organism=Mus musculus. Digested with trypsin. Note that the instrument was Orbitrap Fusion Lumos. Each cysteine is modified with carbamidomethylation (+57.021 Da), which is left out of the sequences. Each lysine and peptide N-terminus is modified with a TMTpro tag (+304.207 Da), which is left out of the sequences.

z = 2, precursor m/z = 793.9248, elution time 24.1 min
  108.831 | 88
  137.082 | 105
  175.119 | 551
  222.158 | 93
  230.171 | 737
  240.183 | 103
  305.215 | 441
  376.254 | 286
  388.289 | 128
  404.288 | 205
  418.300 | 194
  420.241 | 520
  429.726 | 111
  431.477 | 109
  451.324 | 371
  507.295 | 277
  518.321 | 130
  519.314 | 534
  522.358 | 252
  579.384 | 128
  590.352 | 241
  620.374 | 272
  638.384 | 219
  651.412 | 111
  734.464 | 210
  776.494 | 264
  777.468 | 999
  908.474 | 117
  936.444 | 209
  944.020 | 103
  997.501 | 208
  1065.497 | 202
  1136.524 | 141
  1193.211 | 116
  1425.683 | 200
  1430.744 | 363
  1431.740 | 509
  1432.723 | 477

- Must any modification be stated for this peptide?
  No, nothing to report.

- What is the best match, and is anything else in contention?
  DVAGCEEAK - very high

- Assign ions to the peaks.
  451.324 is y1, 522.358 is y2, 651.412 is y3, 997.501 is y6, 420.241 is b1, 519.314 is b2, 590.352 is b3, 936.444 is b6, 1065.497 is b7, 1136.524 is b8, 305.215 is tag ion